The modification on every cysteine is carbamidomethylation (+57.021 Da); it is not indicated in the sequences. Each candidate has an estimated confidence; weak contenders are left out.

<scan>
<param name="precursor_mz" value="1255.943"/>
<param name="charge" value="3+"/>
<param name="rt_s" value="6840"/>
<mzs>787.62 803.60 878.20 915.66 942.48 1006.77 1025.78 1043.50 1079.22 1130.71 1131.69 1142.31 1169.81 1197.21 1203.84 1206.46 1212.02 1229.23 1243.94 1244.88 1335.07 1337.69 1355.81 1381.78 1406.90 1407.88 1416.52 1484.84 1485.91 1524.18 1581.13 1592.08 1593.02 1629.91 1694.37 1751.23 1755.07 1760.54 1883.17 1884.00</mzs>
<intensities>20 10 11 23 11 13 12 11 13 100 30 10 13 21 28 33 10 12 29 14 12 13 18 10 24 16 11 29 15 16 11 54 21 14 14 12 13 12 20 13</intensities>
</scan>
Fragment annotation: 787.62 (y7), 915.66 (y8), 1130.71 (y10), 1243.94 (y11), 1406.90 (y12), 1592.08 (y14), 1755.07 (y15), 878.20 (y15^2+), 1883.17 (y16), 1206.46 (y21^2+), 1335.07 (y24^2+), 1416.52 (y25^2+), 1524.18 (y27^2+), 1169.81 (b10), 1355.81 (b12), 1484.84 (b13), 1006.77 (b18^2+), 1025.78 (y9-H2O), 1197.21 (y21-H2O^2+), 1337.69 (b12-H2O), 1079.22 (b19-H2O^2+), 942.48 (y16^2+ or b17^2+), 1131.69 (y10 iso1), 1244.88 (y11 iso1), 1407.88 (y12 iso1), 1485.91 (b13 iso1), 1593.02 (y14 iso1)
Best candidate: AYEDKLNTYASVEGDNIQYGQYISQQANQLITK
ID confidence: fairly high
Mods: none | Formula: C165H253N43O58 | Theoretical neutral mass: 3764.8170 Da | Matched intensity: 78% | Cleavages seen: 14 of 32 | Measured neutral mass: 3764.807 Da

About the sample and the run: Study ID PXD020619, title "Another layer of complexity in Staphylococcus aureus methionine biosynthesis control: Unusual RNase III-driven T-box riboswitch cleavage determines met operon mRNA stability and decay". The sample was prepared from Staphylococcus aureus subsp. aureus str. Newman. The sample: strain: Newman; material: cells; medium: chemically defined medium without methionine; treatment: methionine addition after methionine deprivation; dose: 10 mM methionine; time: 240 min after methionine addition; method: Orbitrap Elite, label-free. Protein cleavage by trypsin. Fragmented using CID. MS2 resolution: low (0.5 m/z tolerance).